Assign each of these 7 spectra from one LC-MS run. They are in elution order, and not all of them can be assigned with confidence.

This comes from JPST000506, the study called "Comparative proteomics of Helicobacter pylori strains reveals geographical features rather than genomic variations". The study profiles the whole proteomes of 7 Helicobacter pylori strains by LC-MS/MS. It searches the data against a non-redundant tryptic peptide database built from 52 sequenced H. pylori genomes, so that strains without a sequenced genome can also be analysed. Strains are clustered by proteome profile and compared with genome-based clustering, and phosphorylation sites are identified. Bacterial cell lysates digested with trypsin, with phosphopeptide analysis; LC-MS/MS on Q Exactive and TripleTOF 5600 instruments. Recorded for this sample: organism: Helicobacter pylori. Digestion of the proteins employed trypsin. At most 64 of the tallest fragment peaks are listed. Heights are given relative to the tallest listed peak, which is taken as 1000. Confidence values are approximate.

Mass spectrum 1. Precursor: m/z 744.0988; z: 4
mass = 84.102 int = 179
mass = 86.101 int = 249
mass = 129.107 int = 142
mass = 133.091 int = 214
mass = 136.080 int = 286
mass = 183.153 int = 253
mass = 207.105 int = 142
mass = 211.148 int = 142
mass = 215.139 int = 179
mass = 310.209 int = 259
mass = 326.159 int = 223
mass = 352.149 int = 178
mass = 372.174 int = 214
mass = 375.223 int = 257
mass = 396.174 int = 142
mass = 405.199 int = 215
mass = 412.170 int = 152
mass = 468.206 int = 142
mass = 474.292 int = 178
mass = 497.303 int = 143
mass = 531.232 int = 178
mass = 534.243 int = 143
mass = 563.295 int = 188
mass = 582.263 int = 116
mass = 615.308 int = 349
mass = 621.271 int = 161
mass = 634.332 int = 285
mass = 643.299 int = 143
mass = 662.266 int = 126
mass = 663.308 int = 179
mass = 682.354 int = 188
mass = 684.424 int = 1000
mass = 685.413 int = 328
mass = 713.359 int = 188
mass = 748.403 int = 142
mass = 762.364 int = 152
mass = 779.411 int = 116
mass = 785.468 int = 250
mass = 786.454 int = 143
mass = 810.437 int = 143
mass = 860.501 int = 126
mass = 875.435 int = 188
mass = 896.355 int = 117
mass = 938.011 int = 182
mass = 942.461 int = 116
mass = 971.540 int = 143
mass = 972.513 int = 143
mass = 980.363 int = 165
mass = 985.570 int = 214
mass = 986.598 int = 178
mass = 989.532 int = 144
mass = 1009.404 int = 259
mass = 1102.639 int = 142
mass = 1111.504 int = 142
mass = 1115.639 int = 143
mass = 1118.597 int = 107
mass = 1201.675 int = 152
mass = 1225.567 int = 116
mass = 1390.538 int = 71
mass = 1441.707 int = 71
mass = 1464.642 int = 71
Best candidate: EGSFYTPSFITSYMC(cam)SESITPIVLDK with an M+1 precursor
Estimated probability: 0.60
Interpreted peaks: [(375.22, "y3"), (474.29, "y4"), (684.42, "y6"), (785.47, "y7"), (1111.50, "b10-H2O"), (1201.68, "y11")]

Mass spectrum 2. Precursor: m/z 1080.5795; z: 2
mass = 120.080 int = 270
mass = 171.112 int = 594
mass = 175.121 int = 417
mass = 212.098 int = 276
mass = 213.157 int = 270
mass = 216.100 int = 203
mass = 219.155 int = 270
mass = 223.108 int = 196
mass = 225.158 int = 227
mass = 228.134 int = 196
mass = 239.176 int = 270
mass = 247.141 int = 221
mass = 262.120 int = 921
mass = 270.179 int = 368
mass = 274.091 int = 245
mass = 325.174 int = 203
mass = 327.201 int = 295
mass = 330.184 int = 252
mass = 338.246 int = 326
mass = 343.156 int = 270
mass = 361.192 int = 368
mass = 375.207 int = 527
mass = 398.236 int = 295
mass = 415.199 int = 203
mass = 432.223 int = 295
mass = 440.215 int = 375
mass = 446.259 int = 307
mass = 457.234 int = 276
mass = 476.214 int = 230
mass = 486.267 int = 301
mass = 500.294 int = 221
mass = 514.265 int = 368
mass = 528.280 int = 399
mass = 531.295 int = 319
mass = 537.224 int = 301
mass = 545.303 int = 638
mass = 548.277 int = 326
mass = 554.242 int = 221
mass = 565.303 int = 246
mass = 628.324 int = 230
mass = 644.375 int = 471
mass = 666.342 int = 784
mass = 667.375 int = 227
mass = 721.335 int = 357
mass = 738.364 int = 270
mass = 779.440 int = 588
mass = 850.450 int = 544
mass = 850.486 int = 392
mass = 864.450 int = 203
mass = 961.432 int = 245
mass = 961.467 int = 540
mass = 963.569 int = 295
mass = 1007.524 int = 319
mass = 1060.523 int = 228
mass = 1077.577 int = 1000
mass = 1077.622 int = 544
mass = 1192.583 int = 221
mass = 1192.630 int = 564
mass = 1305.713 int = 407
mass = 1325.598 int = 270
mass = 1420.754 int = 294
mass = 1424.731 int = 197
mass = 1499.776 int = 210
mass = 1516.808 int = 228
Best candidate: VAVFNLPNLNN(deam)LAITNYIR
Estimated probability: 0.55
Next best: VAVFNLPNLN(deam)NLAITNYIR (confidence 0.20); VAVFNLPNLN(deam)NLAITNYLR (confidence 0.20)
Interpreted peaks under the best match: [(120.08, "immonium F"), (171.11, "b2"), (175.12, "y1"), (270.18, "b3"), (432.22, "int. AVFN"), (514.27, "b5-NH3"), (531.30, "b5"), (548.28, "y4-NH3"), (565.30, "y4"), (644.38, "b6"), (779.44, "y6"), (850.49, "y7"), (963.57, "y8"), (1192.63, "y10"), (1305.71, "y11"), (1499.78, "y13-NH3"), (1516.81, "y13")]

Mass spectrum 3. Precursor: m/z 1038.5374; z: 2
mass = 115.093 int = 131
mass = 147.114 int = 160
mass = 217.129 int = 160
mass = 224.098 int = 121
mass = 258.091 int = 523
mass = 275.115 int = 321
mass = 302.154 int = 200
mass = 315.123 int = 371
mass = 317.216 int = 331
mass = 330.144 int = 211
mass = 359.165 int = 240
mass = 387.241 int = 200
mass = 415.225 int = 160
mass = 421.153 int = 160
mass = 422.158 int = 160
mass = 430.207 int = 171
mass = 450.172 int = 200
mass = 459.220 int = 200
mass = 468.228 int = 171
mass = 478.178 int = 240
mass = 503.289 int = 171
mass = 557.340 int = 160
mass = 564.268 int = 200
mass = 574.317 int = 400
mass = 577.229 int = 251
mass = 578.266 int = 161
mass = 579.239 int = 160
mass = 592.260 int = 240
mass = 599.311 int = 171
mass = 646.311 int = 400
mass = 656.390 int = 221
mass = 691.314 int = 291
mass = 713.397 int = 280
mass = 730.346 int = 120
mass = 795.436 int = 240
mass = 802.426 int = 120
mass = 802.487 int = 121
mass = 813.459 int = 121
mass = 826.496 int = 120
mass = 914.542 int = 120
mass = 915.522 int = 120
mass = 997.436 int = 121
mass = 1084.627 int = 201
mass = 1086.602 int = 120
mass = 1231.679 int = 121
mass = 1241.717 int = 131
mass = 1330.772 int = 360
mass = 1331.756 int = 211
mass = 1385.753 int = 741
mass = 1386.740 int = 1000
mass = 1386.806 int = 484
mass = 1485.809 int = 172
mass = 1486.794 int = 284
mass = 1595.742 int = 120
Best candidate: LGPC(cam)YVGPFGLLQ(deam)VAADGIK
Estimated probability: 0.55
Next best: LGPC(cam)YVGPFGLLQVAADGIK with an M+1 precursor (confidence 0.20)
The 1 Da shift has two readings: isotope or deamidation.
Interpreted peaks under the best match: [(147.11, "y1"), (317.22, "y3"), (415.23, "y4-NH3"), (421.15, "int. PC(cam)Y"), (503.29, "y5"), (574.32, "y6"), (802.43, "y8"), (915.52, "y9"), (1386.74, "y14"), (1485.81, "y15")]

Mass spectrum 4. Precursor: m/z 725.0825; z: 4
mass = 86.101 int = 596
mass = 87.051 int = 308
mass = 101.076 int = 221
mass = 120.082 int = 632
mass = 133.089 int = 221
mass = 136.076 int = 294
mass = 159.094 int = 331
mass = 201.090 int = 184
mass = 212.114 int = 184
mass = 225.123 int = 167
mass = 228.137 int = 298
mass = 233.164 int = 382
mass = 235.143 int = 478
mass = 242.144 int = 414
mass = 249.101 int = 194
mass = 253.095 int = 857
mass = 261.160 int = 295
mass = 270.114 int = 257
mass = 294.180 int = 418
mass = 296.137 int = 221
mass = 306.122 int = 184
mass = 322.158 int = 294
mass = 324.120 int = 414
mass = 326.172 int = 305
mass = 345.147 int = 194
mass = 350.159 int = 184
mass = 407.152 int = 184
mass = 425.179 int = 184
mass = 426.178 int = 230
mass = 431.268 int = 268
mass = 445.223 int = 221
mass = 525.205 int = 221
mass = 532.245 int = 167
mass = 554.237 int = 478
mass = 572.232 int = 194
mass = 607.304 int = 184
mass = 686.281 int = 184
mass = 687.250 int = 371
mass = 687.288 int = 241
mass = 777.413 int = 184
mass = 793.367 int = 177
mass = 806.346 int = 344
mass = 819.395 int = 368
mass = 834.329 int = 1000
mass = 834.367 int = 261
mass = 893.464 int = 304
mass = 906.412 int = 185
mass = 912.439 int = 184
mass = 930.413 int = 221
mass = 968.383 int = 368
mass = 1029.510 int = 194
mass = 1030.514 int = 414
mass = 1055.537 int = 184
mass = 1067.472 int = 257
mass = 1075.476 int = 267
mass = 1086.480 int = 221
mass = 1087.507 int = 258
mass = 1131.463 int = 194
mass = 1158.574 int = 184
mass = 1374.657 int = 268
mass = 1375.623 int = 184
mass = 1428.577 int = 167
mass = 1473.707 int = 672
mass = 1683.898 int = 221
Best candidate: DHATFN(deam)FLQWYVSEQHEEEVLFK
Estimated probability: 0.55
Next best: DHATFNFLQ(deam)WYVSEQHEEEVLFK (confidence 0.15)
Positional isomers that this scan does not fully resolve.
Interpreted peaks under the best match: [(120.08, "immonium F"), (136.08, "immonium Y"), (159.09, "immonium W"), (253.10, "b2"), (294.18, "y2"), (296.14, "a3"), (306.12, "b3-H2O"), (425.18, "b4"), (554.24, "b5-H2O"), (806.35, "a7"), (834.33, "b7"), (893.46, "y7"), (930.41, "b8-NH3"), (1030.51, "y8"), (1067.47, "b17^2"), (1075.48, "b9"), (1158.57, "y9"), (1374.66, "y11"), (1473.71, "y12")]

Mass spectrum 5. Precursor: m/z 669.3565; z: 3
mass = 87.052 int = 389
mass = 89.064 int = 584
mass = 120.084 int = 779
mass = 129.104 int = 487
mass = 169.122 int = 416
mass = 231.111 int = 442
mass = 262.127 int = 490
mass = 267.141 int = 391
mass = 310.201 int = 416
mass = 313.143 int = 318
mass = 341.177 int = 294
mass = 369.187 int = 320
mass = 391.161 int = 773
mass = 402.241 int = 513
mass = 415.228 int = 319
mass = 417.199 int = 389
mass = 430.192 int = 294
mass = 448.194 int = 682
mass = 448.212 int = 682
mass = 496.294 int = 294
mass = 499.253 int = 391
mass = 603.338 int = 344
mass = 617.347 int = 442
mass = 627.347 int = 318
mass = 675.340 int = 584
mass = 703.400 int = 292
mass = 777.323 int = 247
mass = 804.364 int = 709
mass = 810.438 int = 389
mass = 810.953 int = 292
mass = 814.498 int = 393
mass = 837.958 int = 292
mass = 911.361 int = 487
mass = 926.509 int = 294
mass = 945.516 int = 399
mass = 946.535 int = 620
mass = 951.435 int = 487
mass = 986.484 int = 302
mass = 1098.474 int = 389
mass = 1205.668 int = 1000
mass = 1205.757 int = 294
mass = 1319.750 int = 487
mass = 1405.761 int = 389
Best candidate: GVTEDVSLFIM(cam)NLKNIR
Estimated probability: 0.20
Next best: GVTEDVSLFIMNLK(cam)NIR (confidence 0.20)
Positional isomers that this scan does not fully resolve.
Interpreted peaks under the best match: [(402.24, "y3"), (603.34, "y9^2"), (703.40, "y11^2"), (810.44, "y13^2"), (945.52, "y7"), (1205.67, "y9")]

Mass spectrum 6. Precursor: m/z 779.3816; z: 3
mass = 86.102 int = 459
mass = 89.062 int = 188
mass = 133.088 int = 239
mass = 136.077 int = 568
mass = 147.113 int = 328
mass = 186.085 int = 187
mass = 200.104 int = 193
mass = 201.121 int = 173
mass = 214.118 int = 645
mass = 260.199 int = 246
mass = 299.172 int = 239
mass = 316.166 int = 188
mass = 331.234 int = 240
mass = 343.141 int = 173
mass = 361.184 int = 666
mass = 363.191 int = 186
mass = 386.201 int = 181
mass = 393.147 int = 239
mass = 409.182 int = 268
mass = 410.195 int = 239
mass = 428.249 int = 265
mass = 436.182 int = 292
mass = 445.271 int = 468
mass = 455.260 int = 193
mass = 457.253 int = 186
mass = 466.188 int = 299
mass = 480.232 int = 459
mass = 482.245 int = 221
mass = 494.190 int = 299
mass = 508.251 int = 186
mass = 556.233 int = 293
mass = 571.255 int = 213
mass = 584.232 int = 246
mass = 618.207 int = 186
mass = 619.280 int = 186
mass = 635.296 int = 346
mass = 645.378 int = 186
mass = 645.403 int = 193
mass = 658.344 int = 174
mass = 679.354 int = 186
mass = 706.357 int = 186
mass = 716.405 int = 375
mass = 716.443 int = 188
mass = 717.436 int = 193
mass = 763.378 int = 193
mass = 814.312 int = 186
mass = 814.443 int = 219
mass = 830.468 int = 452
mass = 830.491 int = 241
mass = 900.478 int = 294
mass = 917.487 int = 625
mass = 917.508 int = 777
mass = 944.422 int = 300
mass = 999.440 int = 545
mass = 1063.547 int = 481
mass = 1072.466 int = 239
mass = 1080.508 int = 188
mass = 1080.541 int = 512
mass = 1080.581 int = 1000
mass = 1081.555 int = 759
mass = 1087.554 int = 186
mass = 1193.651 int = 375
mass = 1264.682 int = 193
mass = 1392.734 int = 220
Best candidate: VNFFATC(triox)LGAAIYSNASLNAIK
Estimated probability: 0.85
Modified residues: trioxidation on C7 | Order taken from the database: V1-N2, A5-L8, G9-A10, S17-L18
Interpreted peaks: [(136.08, "immonium Y"), (147.11, "y1"), (200.10, "int. GAA"), (201.12, "int. SL"), (214.12, "b2"), (260.20, "y2"), (299.17, "int. LNA"), (331.23, "y3"), (361.18, "b3"), (386.20, "int. NASL"), (393.15, "int. C(triox)LGA"), (428.25, "y4-NH3"), (436.18, "int. YSNA"), (445.27, "y4"), (508.25, "b4"), (645.40, "y6"), (716.44, "y7"), (814.31, "b7-NH3"), (830.47, "y8"), (900.48, "y9-NH3"), (917.51, "y9"), (944.42, "b8"), (1063.55, "y10-NH3"), (1072.47, "b10"), (1080.58, "y10"), (1193.65, "y11"), (1264.68, "y12"), (1392.73, "y14")]

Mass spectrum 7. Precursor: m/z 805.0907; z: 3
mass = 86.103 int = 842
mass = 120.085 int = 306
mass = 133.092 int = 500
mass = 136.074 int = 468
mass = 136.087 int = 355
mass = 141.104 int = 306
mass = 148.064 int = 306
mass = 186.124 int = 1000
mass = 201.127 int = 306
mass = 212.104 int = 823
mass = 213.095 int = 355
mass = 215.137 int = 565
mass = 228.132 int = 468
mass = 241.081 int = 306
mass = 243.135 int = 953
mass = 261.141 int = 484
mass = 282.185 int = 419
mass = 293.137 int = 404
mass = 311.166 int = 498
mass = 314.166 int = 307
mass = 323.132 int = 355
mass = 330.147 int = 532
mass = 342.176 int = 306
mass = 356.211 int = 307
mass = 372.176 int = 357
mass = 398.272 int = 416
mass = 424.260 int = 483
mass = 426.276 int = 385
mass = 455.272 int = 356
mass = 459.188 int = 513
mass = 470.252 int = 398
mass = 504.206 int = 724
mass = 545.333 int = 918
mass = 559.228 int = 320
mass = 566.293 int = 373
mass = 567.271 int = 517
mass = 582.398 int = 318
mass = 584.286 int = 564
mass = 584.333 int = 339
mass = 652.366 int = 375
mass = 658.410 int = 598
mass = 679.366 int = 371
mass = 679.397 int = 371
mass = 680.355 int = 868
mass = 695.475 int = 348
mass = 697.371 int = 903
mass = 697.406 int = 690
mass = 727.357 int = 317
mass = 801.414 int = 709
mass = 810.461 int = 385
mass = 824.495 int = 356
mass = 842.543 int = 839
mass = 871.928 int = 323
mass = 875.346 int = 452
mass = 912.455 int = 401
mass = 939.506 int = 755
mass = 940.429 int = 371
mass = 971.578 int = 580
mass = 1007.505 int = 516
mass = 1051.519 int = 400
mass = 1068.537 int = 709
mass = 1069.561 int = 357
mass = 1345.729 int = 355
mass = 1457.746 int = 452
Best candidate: EIVQNILEEPNYEALLK(cam)VLE
Estimated probability: 0.70
Interpreted peaks: [(136.07, "immonium Y"), (215.14, "a2"), (243.14, "b2"), (261.14, "y2"), (342.18, "int. VQN"), (372.18, "int. LEE"), (398.27, "int. LK(cam)V"), (470.25, "b4"), (504.21, "int. EPNY"), (545.33, "y4"), (566.29, "b5-H2O"), (567.27, "b5-NH3"), (658.41, "y5"), (679.37, "b6-H2O"), (680.36, "b6-NH3"), (697.37, "b6"), (810.46, "b7"), (842.54, "y7"), (939.51, "b8"), (971.58, "y8"), (1051.52, "b9-NH3"), (1068.54, "b9"), (1345.73, "y11"), (1457.75, "y12-NH3")]